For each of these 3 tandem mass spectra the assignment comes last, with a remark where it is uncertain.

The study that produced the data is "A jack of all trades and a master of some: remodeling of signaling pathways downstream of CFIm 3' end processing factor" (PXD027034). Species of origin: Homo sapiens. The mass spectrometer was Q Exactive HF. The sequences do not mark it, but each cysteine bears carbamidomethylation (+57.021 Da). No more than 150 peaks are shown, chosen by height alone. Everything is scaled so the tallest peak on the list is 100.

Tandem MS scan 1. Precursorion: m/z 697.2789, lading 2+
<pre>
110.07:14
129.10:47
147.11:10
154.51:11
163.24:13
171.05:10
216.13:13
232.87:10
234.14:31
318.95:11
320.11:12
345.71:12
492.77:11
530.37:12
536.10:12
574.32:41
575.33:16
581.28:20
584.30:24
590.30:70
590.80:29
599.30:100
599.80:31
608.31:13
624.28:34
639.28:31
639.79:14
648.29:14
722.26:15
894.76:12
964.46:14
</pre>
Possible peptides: none found

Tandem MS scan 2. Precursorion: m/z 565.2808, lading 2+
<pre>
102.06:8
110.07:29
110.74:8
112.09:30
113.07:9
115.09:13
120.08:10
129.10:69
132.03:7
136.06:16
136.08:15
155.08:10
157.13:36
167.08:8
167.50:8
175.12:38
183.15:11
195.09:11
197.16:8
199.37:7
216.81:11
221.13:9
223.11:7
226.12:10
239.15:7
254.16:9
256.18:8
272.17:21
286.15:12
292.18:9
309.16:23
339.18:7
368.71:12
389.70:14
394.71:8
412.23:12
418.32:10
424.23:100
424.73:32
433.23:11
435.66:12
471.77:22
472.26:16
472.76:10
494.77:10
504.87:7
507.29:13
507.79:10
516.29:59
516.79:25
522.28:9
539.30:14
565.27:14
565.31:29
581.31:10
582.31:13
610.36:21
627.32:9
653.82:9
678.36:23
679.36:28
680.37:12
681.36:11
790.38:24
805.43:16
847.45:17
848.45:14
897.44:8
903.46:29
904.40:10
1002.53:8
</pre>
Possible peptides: unidentified

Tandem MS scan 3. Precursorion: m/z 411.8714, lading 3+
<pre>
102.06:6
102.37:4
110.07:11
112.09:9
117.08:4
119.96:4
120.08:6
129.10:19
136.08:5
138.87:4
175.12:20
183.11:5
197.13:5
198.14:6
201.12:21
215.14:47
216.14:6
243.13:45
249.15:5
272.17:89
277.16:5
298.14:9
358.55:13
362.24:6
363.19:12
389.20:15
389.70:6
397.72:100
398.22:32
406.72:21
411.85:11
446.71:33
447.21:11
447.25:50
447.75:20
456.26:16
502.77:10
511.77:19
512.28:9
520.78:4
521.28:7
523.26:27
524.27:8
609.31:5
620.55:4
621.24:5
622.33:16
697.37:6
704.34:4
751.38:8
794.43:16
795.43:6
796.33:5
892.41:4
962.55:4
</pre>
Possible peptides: unknown